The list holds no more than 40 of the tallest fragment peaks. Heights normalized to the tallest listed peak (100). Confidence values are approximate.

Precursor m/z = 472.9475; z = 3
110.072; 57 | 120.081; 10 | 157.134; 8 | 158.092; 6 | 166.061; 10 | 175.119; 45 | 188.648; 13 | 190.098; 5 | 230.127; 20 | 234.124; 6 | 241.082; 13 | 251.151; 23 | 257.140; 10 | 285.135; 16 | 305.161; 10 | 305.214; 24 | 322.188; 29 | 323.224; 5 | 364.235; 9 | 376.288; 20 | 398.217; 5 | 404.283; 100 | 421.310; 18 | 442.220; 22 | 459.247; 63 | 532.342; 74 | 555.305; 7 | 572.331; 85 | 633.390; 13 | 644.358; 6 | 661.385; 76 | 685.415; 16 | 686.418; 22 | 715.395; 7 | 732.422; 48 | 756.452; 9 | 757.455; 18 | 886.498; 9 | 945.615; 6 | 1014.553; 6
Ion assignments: y(1) +R (175.119); y(2) +F (322.188); y(3) +H (459.247); y(3)²⁺ (230.127); y(4) +I (572.331); y(5) +I (685.415); y(6) +A (756.452); b(1) +[TMTpro]-V (404.283); b(2) +Q (532.342); b(3) +E (661.385); b(4) +A (732.422); y(1)-NH3 (158.092); y(2)-NH3 (305.161); y(3)-NH3 (442.220); y(4)-NH3 (555.305); b(3)-NH3 (644.358); b(4)-NH3 (715.395); a(1) (376.288); a(3) (633.390); internal IH (251.151); internal HF-CO (257.140); internal HF (285.135); internal IIH (364.235); internal IHF (398.217); imm H (110.072); imm F (120.081); cleaved tag (305.214)
Matches: {"[TMTpro]-VQEAIIHFR": "99%"}
Precursor mass error: -0.2 ppm
Share of listed intensity explained: 85%
Cleavages seen: 8 of 8
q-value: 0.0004
Species: Homo sapiens

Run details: The specimen is from Homo sapiens. The peptides result from digestion with trypsin. Which instrument? Q Exactive HF-X. Fragment peaks have been charge-reduced to 1+ wherever their charge could be determined.